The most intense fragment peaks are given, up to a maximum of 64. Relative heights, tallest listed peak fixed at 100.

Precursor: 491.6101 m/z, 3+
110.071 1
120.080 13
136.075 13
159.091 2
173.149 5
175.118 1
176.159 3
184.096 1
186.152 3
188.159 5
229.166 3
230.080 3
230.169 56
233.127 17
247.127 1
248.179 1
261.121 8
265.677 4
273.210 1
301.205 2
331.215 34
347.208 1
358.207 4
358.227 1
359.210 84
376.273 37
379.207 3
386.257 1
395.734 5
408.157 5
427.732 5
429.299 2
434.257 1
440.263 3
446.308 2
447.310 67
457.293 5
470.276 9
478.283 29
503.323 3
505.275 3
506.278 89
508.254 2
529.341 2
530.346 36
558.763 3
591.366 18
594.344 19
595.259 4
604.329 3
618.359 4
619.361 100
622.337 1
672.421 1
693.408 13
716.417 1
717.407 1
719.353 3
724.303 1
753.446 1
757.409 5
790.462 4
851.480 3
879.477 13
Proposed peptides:
- (+229.16)-EFIPYM(+15.99)AK(+229.16) (confidence 99%)
Calculated monoisotopic mass: 1471.8151 Da | Mass error: -4.5 ppm | Intensity explained: 89% | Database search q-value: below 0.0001 | Precursor neutral mass: 1471.808 Da
Peak assignments: immonium F at 120.080 | immonium Y at 136.075 | whole tag at 230.169 | internal PY-CO at 233.127 | internal PY at 261.121 | a1 at 331.215 | y4-CH4SO^2+ at 347.208 | b1 at 359.210 | y1 at 376.273 | y4^2+ at 379.207 | y5-CH4SO^2+ at 395.734 | internal PYM(+15.99) at 408.157 | y5^2+ at 427.732 | y2-H2O at 429.299 | y2 at 447.310 | prec-CH4SO^3+ at 470.276 | a2 at 478.283 | b2 at 506.278 | y3-CH4SO at 530.346 | a3 at 591.366 | y3 at 594.344 | b3 at 619.361 | y4-CH4SO at 693.408 | b4 at 716.417 | y4 at 757.409 | y5-CH4SO at 790.462 | a5 at 851.480 | b5 at 879.477

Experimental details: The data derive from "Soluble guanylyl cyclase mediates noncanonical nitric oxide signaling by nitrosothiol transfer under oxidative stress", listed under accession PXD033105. Species in the dataset: Mus musculus and Rattus norvegicus. Proteins were subjected to digestion with trypsin. MS instrument: Q Exactive HF.